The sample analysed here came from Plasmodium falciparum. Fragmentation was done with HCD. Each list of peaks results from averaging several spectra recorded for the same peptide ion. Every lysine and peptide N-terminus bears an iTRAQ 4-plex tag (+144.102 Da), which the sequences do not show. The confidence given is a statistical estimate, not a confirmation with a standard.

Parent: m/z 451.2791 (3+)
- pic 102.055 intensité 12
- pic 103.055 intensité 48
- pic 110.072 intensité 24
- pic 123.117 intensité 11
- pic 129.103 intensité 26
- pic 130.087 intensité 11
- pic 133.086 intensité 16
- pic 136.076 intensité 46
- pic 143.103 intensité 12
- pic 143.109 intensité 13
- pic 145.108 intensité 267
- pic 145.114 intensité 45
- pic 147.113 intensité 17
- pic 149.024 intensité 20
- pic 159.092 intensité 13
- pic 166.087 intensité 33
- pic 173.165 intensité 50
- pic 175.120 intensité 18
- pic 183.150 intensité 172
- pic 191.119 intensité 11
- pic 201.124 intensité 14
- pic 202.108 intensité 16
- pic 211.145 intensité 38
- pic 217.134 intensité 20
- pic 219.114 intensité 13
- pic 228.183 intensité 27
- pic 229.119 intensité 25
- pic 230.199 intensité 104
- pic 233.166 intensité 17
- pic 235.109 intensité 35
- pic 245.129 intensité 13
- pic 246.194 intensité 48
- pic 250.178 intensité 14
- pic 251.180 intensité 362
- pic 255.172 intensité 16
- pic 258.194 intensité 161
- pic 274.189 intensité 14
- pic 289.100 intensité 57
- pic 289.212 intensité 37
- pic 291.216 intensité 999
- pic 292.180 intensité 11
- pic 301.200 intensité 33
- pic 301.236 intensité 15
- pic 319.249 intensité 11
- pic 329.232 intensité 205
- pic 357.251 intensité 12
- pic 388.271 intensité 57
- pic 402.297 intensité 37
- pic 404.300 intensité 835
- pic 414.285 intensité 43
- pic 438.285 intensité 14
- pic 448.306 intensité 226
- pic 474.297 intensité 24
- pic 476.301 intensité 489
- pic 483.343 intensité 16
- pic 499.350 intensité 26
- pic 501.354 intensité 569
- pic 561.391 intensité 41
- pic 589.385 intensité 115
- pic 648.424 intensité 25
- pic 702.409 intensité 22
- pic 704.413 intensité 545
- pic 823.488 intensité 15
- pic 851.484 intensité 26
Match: IAFLDFPLK - 0.99
PTMs: only the fixed ones; Explained intensity: 85%; Backbone bonds with an ion: 8 of 8
Ions assigned:
145.108  intact tag
183.150  internal PL-CO
191.119  internal AF-CO
201.124  internal LD-CO
211.145  internal PL
217.134  internal FP-CO
219.114  internal AF
229.119  internal LD
230.199  a1
245.129  internal FP
251.180  y3^2
258.194  b1
274.189  y1-NH3
291.216  y1
301.236  a2
329.232  b2
404.300  y2
448.306  a3
476.301  b3
483.343  y3-H2O
501.354  y3
561.391  a4
589.385  b4
648.424  y4
704.413  b5
823.488  a6
851.484  b6